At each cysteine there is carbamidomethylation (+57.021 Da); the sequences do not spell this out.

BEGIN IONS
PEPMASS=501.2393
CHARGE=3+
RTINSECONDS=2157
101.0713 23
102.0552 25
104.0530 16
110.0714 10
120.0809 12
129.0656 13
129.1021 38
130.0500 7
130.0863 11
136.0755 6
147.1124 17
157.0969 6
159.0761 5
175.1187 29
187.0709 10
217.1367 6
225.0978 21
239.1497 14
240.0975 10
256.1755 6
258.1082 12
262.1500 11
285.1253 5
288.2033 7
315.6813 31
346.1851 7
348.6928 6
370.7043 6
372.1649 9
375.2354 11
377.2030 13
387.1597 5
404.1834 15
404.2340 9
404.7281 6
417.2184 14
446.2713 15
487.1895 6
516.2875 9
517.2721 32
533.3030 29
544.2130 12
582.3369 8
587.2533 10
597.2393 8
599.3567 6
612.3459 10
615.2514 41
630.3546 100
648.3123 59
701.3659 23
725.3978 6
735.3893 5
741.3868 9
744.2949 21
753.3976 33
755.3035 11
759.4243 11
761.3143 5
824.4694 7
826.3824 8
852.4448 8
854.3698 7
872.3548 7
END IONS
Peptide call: SHFDGAEQPSAISR
Confidence: 99%
Modified residues: none
Molecular formula: C63H96N20O23
Monoisotopic mass: 1500.6957 Da
Error: +0.2 ppm
Share of listed intensity explained: 52%
Bond coverage: 12 of 13
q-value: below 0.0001
Annotation: 101.0713 (immonium Q); 102.0552 (immonium E); 110.0714 (immonium H); 120.0809 (immonium F); 129.0656 (GA internal); 159.0761 (SA internal); 175.1187 (y(1)); 225.0978 (b(2)); 240.0975 (EQ-H2O internal); 258.1082 (EQ internal); 262.1500 (y(2)); 315.6813 (y(6)(2+)); 370.7043 (y(7)-H2O(2+)); 372.1649 (b(3)); 375.2354 (y(3)); 446.2713 (y(4)); 487.1895 (b(4)); 533.3030 (y(5)); 544.2130 (b(5)); 587.2533 (a(6)); 597.2393 (b(6)-H2O); 612.3459 (y(6)-H2O); 615.2514 (b(6)); 630.3546 (y(6)); 741.3868 (y(7)-NH3); 744.2949 (b(7)); 872.3548 (b(8))

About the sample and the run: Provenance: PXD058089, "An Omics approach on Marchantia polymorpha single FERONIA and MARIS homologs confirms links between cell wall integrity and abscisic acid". The sample comes from Marchantia polymorpha. Experimental condition: run type: fraction series; material: thallus with rhizoids; pooled conditions: Tak-1, Tak-2, Mpfer-1, Mpmri-1; extract: strong cation exchange fractionation; fraction: SCX fraction 8. The protein sample was treated with trypsin for digestion. Fragmentation was carried out by HCD, with Q Exactive Plus as the instrument.